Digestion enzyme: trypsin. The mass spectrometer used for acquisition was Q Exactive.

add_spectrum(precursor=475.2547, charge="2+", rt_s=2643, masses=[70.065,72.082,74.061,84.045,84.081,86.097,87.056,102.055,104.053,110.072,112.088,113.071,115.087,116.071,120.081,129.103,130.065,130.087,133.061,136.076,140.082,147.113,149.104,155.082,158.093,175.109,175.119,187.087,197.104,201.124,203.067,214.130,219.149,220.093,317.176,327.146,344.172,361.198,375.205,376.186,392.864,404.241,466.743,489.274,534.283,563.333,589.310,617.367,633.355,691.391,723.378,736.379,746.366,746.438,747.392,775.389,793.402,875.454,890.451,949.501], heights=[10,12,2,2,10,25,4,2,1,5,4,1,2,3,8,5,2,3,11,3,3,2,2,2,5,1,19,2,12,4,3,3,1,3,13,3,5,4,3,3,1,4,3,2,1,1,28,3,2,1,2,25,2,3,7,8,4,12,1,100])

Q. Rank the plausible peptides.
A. GRFDLWR - 0.95

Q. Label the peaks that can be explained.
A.
949.50: p
589.31: b5
86.10: imm. L/I
736.38: y5
175.12: y1
197.10: b2-NH3
875.45: y6-NH3
775.39: b6
120.08: imm. F
747.39: a6
344.17: b3-NH3
158.09: y1-NH3
112.09: imm. R-NH3
361.20: b3
214.13: b2
376.19: int(FDL)
466.74: p-NH3 2+